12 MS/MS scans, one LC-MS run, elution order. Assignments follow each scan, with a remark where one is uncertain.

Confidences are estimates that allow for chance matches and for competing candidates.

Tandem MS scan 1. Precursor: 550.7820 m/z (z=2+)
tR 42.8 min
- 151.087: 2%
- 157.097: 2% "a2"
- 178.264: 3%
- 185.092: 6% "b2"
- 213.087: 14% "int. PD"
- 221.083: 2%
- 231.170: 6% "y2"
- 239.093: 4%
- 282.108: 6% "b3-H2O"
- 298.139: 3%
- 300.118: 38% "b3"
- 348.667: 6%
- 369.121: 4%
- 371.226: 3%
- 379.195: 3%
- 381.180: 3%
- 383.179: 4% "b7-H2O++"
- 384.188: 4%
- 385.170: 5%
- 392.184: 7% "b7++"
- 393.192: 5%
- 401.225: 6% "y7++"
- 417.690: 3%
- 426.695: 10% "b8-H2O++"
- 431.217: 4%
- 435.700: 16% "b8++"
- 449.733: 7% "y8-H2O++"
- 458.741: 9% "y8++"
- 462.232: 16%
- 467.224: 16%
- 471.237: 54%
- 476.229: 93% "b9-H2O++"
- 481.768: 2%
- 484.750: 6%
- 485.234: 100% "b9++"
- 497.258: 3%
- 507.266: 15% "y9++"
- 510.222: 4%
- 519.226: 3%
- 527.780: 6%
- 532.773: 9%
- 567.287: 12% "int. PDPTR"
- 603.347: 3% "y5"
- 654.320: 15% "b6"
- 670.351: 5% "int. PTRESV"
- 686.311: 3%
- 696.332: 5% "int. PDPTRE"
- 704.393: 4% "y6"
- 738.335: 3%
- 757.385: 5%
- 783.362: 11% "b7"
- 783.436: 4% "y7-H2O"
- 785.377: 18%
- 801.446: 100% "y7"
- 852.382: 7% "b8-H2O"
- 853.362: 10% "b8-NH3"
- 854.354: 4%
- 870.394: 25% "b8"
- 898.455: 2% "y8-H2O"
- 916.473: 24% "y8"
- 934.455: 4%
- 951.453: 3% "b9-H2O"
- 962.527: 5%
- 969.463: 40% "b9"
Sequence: SPDPTRESVL 0.99
Calculated mass: 1099.5510 Da
Protein's organism: Homo sapiens
Order not fixed by the main ion series: none

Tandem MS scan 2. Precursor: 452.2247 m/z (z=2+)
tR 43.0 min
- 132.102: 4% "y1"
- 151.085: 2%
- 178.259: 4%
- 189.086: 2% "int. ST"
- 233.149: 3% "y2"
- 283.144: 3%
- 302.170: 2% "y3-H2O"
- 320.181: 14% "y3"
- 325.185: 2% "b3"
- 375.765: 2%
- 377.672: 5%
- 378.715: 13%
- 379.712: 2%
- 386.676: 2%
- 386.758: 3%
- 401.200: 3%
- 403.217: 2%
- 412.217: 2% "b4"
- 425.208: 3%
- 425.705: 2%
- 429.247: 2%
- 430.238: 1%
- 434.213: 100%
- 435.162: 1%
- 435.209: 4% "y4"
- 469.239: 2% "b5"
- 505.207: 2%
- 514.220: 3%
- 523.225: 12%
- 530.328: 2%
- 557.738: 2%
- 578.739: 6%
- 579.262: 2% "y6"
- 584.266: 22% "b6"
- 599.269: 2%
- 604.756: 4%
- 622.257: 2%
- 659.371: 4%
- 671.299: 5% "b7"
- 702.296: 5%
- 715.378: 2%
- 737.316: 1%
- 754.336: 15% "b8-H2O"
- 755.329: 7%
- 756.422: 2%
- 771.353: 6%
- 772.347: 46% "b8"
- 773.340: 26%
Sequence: LPNSGDSTL 0.99
Calculated mass: 902.4345 Da
Protein's organism: Homo sapiens
Order not fixed by the main ion series: L1-N3

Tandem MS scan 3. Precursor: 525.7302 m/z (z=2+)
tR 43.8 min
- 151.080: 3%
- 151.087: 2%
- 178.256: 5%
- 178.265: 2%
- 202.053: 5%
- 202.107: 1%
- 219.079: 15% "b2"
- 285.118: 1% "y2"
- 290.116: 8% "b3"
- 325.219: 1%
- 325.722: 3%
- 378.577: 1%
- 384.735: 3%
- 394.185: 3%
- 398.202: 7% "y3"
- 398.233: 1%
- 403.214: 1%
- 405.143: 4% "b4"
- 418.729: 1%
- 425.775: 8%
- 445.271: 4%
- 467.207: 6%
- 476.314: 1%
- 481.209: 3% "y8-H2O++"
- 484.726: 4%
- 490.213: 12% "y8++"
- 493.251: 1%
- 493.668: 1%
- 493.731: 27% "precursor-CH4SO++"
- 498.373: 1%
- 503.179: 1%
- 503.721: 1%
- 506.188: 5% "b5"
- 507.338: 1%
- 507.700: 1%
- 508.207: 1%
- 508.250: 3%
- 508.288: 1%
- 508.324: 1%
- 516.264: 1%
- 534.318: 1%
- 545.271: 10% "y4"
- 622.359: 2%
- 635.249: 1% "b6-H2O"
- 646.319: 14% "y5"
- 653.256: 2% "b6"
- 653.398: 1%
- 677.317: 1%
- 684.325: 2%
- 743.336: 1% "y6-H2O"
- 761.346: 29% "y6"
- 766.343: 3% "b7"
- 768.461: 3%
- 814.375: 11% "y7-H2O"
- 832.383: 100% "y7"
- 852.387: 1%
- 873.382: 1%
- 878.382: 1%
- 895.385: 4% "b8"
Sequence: AM(ox)ADTFLEH 0.99
Calculated mass: 1049.4488 Da
Order not fixed by the main ion series: none

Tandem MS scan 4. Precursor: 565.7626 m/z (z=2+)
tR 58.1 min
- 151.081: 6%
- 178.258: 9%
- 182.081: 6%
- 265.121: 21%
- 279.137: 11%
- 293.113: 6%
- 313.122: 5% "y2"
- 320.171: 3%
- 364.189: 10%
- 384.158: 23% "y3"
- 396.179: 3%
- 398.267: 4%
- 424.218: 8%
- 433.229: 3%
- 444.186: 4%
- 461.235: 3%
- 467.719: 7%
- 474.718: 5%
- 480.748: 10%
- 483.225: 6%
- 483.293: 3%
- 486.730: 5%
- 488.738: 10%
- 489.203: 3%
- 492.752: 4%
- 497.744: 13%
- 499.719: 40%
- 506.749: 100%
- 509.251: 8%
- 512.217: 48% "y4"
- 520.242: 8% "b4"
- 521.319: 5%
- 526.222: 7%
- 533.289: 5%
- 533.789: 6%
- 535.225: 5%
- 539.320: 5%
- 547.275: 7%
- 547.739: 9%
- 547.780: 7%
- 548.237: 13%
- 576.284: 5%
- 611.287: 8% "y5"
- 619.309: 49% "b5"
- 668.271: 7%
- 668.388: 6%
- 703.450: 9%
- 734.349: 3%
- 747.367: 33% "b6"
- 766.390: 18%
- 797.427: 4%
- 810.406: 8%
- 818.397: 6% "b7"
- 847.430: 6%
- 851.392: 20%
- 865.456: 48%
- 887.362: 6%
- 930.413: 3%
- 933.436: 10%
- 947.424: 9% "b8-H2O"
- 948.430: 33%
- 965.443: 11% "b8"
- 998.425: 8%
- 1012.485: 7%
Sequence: VYQEVQAM(ox)F 0.99
Calculated mass: 1129.5114 Da
Protein's organism: Homo sapiens
Order not fixed by the main ion series: V1-E4
Probable co-eluting peptide: RYPTTFVM(ox)V, 2+, precursor 565.29. Ions: 265.121 y2; 320.171 b2; 364.189 y3; 766.390 b6; 810.406 y7; 865.456 b7; 1012.485 b8

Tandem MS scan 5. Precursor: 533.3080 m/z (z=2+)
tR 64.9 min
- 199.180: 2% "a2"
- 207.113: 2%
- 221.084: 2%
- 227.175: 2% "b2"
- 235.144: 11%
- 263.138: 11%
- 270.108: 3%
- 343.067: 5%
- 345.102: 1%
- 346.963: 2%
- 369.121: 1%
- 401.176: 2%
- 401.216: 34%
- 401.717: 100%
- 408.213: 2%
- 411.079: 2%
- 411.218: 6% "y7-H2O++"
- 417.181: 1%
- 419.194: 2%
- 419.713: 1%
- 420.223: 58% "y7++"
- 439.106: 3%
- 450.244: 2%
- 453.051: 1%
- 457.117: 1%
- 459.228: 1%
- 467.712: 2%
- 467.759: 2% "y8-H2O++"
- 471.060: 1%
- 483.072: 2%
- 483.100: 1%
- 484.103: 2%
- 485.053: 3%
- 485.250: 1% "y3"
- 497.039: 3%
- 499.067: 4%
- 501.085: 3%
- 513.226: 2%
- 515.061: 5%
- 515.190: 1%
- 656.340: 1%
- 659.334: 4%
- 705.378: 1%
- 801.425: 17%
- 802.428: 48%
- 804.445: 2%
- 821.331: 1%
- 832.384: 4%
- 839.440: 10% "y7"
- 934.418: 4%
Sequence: LLPGTVYRF 0.50

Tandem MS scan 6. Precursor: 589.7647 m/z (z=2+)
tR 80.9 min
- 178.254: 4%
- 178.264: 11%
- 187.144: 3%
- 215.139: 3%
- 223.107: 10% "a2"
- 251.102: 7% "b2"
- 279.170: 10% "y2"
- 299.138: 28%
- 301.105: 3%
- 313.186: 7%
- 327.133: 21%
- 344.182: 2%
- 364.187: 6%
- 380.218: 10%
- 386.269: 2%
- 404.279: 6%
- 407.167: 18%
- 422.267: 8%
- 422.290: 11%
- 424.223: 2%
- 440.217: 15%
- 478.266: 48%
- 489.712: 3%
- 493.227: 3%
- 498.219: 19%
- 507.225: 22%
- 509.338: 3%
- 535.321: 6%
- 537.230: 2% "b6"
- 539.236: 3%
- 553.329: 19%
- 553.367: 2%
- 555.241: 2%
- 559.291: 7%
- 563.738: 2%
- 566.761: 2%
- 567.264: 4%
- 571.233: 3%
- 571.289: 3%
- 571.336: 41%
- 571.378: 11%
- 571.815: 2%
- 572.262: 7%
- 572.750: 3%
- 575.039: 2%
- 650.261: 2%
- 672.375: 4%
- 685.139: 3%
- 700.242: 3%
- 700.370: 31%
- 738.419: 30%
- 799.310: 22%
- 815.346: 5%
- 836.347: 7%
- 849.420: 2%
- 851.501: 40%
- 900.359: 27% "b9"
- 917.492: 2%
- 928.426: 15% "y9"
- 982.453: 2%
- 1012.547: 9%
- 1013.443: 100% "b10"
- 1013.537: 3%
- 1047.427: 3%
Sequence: SYAASGM(ox)CLLF 0.90
Calculated mass: 1177.5148 Da
Protein's organism: Homo sapiens
Order not fixed by the main ion series: S1-Y2, A3-G6, M7-L9
Probable co-eluting peptide: YYIFIPSKF, 2+, precursor 589.32. Ions: 327.133 b2; 440.217 b3; 478.266 y4; 700.370 b5; 738.419 y6; 851.501 y7; 1012.547 b8

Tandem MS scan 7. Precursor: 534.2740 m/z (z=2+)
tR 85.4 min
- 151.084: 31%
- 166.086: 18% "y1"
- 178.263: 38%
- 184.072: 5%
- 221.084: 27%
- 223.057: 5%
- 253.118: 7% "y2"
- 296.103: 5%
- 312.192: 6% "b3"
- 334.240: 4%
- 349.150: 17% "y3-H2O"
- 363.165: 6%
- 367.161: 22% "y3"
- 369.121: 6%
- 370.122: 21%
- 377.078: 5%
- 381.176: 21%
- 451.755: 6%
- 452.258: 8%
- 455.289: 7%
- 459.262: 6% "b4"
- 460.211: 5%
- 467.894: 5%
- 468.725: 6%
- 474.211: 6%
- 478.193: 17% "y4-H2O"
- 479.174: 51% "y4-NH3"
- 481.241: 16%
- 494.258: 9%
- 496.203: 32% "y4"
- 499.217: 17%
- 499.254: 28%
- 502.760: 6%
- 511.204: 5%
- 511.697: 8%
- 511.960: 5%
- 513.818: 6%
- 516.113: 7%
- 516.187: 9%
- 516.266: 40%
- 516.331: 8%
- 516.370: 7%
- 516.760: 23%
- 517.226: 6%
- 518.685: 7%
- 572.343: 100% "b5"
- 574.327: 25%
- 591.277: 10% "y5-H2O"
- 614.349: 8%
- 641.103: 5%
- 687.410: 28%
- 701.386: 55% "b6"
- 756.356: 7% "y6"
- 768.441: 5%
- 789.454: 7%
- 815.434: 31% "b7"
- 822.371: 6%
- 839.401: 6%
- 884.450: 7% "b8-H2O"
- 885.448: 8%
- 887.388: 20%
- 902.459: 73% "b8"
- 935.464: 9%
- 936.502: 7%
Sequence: LPTFLENSF 0.99
Calculated mass: 1066.5335 Da
Protein's organism: Homo sapiens
Order not fixed by the main ion series: L1-T3
Probable co-eluting peptide: LM(ox)SLIINTF, 2+, precursor 534.29. Ions: 381.176 y3; 494.258 y4; 574.327 b5; 687.410 b6

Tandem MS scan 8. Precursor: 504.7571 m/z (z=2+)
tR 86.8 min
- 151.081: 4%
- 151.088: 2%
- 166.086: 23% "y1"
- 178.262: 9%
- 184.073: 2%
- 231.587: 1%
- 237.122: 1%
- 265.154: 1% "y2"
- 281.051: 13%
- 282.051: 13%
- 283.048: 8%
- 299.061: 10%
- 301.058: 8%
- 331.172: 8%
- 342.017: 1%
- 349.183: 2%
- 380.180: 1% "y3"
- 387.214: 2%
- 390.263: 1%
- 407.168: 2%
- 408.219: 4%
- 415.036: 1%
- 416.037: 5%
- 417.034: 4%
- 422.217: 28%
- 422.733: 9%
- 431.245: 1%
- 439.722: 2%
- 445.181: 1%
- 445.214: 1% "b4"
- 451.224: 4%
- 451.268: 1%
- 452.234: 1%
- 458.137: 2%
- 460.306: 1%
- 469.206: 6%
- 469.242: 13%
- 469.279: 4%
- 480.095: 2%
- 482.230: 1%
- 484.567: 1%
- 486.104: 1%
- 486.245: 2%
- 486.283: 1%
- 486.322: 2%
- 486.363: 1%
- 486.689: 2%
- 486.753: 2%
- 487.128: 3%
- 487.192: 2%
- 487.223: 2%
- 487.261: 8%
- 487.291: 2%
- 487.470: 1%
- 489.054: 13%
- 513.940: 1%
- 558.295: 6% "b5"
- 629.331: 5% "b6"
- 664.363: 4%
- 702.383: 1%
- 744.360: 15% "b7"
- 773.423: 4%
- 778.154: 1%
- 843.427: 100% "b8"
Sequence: M(ox)PSILADVF 0.99
Calculated mass: 1007.4998 Da
Protein's organism: Homo sapiens
Order not fixed by the main ion series: M1-I4

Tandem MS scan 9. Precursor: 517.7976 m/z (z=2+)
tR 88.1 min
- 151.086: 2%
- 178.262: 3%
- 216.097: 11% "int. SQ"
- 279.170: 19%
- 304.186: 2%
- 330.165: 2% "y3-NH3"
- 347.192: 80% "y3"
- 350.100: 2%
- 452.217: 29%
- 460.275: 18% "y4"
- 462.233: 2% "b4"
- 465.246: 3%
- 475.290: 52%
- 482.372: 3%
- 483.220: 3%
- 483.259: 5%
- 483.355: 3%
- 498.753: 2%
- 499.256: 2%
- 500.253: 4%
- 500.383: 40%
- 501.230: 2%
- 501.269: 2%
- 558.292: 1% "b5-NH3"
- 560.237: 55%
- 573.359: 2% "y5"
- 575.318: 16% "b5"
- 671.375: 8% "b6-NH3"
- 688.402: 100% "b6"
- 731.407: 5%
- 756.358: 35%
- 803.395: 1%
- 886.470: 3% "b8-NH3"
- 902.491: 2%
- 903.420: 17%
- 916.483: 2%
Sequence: AYLNLISQL 0.75; else VSAGFLLSQL 0.15
Different peptides fit this precursor.
Probable co-eluting peptide: SM(ox)DPLPVFL, 2+, precursor 517.77. Ions: 279.170 y2; 350.100 b3; 475.290 y4; 560.237 b5; 756.358 b7; 903.420 b8

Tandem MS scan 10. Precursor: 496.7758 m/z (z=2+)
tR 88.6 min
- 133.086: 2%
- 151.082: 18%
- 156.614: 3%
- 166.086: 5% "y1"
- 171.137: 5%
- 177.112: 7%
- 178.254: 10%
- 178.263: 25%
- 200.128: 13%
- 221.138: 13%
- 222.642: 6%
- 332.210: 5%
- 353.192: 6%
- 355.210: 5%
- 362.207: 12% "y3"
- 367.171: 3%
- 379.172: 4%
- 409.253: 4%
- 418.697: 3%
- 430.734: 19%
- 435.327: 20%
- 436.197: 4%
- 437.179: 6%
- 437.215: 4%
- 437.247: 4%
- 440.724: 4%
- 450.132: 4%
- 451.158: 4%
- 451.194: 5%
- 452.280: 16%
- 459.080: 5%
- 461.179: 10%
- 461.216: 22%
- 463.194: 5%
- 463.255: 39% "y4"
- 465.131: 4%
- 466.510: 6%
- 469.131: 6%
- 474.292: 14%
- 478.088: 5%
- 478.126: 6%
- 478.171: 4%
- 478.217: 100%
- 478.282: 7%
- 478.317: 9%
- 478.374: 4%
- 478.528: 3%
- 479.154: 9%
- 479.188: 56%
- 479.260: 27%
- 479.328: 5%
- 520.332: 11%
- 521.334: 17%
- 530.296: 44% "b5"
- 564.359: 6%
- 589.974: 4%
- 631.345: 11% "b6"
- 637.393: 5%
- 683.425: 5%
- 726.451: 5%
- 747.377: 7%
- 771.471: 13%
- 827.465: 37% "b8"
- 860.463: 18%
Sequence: APFTITPVF 0.85
Calculated mass: 991.5379 Da
Protein's organism: Homo sapiens
Order not fixed by the main ion series: A1-I5, P7-V8

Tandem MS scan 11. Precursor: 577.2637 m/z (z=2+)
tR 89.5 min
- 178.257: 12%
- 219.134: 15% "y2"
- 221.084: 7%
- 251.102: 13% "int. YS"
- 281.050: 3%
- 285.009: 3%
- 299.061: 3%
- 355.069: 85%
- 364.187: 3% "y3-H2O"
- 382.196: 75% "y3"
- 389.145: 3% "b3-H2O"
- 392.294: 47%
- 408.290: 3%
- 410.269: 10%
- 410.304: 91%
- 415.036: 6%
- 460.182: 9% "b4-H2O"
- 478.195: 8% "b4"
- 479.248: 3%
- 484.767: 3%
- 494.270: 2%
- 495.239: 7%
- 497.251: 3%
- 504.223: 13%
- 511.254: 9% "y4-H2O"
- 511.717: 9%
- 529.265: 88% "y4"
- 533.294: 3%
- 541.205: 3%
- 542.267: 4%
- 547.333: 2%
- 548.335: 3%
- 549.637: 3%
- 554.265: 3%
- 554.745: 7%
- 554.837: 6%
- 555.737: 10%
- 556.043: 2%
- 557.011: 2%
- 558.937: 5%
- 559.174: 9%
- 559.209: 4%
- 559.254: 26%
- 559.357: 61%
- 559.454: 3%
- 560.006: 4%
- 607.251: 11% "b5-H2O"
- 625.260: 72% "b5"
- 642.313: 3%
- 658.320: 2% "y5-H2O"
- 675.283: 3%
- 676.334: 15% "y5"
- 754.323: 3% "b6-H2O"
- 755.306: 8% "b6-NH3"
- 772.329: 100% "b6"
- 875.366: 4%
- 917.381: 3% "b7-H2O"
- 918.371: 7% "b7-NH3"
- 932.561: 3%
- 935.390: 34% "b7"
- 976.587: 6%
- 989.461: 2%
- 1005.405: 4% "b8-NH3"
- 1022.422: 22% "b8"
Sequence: EYNAFFYSL 0.99
Calculated mass: 1152.5128 Da
Protein's organism: Homo sapiens
Order not fixed by the main ion series: E1-A4

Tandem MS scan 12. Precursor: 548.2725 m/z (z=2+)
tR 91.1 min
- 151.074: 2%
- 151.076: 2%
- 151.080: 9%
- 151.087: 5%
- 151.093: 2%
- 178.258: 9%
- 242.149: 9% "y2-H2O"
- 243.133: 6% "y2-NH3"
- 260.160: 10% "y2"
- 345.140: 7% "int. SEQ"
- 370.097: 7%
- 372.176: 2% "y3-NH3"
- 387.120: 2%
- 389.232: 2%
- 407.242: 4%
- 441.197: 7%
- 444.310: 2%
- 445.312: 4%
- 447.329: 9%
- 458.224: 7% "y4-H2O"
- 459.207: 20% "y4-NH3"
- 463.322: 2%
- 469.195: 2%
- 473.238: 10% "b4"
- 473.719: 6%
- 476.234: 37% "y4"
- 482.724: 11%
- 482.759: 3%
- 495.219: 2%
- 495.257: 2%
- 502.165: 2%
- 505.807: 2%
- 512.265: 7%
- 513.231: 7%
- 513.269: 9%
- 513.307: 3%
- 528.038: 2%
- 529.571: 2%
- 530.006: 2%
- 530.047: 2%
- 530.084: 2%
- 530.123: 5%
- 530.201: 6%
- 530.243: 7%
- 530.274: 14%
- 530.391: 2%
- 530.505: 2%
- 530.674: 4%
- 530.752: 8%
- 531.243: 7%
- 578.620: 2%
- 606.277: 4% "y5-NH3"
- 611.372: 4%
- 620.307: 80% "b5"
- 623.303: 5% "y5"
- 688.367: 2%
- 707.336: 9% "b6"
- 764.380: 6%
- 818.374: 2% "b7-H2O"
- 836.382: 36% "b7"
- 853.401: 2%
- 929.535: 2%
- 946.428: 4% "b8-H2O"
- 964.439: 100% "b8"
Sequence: FPDLFSEQL 0.98
Calculated mass: 1094.5284 Da
Protein's organism: Homo sapiens
Order not fixed by the main ion series: F1-L4

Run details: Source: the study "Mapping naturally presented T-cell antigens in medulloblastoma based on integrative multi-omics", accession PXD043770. The sample analysed here came from Homo sapiens. Measurement was carried out with no protease digestion. Recorded with CID fragmentation (instrument: Orbitrap Fusion Lumos).